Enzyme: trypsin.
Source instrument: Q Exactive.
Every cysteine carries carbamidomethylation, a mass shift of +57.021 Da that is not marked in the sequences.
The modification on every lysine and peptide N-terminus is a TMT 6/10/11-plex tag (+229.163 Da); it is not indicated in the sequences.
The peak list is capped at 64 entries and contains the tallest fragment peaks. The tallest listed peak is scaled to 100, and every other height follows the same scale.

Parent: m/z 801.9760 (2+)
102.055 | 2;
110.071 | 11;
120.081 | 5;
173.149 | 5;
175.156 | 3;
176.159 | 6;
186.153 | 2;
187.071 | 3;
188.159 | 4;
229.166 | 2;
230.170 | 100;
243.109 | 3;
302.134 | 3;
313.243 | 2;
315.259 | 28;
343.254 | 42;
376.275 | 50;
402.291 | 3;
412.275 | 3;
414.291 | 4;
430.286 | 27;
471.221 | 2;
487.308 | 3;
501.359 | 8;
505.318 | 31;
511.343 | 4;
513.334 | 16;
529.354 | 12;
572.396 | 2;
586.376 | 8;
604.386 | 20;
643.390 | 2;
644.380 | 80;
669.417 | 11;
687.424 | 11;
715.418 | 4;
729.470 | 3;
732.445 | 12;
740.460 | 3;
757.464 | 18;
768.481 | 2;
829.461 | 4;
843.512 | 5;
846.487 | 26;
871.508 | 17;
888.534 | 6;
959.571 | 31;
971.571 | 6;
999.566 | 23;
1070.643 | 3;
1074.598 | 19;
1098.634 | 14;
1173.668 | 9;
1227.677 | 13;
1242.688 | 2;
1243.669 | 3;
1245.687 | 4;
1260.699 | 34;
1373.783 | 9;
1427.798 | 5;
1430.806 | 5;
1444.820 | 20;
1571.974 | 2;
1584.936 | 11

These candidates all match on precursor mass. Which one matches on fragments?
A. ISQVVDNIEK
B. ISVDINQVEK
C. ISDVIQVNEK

Which one? B, ISVDINQVEK.

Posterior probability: 99%
Peak assignments: 376.275 y1 | 505.318 y2 | 604.386 y3 | 732.445 y4 | 846.487 y5 | 959.571 y6 | 1074.598 y7 | 1173.668 y8 | 1260.699 y9 | 343.254 b1 | 430.286 b2 | 529.354 b3 | 644.380 b4 | 757.464 b5 | 871.508 b6 | 999.566 b7 | 1098.634 b8 | 1227.677 b9 | 487.308 y2-H2O | 586.376 y3-H2O | 715.418 y4-NH3 | 829.461 y5-NH3 | 1242.688 y9-H2O | 1243.669 y9-NH3 | 412.275 b2-H2O | 511.343 b3-H2O | 315.259 a1 | 402.291 a2 | 501.359 a3 | 729.470 a5 | 843.512 a6 | 971.571 a7 | 1070.643 a8 | 243.109 NQ internal | 302.134 SVD internal | 471.221 DINQ internal | 102.055 immonium E | 230.170 tag ion